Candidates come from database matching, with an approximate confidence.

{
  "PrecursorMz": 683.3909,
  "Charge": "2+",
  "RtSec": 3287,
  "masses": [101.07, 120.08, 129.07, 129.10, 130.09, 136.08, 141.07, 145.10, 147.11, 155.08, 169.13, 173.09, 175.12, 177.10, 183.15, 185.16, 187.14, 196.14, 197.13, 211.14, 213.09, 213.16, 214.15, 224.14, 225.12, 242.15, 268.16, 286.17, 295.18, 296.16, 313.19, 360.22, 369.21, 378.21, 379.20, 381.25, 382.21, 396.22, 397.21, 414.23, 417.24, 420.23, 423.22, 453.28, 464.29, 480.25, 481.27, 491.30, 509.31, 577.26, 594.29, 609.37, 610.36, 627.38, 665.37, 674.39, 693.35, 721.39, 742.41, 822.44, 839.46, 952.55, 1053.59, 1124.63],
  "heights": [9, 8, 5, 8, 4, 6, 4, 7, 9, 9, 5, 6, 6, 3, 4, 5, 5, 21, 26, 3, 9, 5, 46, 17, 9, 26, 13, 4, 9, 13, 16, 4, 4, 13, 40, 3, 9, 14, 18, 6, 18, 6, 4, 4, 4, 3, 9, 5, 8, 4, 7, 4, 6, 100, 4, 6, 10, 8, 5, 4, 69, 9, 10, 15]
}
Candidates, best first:
1. QLATLPDPLGNVK	0.99
PTMs: none
Elemental formula: C61H104N16O19
Calculated mass: 1364.7664 Da
Precursor mass error: +0.6 ppm
Matched intensity: 73%
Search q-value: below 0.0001
Taxon: Phaeodactylum tricornutum
Order not shown by the fragments: Q1-L2, P8-L9, N11-V12
Assigned peaks: 101.07 -> a1+, 129.10 -> y1-H2O+, 130.09 -> y1-NH3+, 145.10 -> int AT-CO, 147.11 -> y1+, 155.08 -> int AT-H2O, 173.09 -> int AT, 183.15 -> int LP-CO, 211.14 -> int LP, 213.09 -> int PD, 214.15 -> a2+, 224.14 -> b2-H2O+, 225.12 -> b2-NH3+, 242.15 -> b2+, 268.16 -> int PLG, 286.17 -> int LAT, 295.18 -> b3-H2O+, 296.16 -> b3-NH3+, 313.19 -> b3+, 360.22 -> y3+, 382.21 -> int PLGN, 396.22 -> b4-H2O+, 397.21 -> b4-NH3+, 414.23 -> b4+, 417.24 -> y4+, 420.23 -> y8++, 423.22 -> int LPDP, 480.25 -> int PDPLG, 509.31 -> b5-H2O+, 594.29 -> int PDPLGN, 610.36 -> y6-NH3+, 627.38 -> y6+, 674.39 -> prec-H2O++, 721.39 -> b7-H2O+, 742.41 -> y7+, 822.44 -> y8-NH3+, 839.46 -> y8+, 952.55 -> y9+, 1053.59 -> y10+, 1124.63 -> y11+

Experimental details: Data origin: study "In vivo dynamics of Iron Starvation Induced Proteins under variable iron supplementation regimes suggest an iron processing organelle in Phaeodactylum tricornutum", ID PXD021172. The biological source of the sample is Phaeodactylum tricornutum. Experimental condition: material: cells. Protease: trypsin. Data acquired on Q Exactive Plus.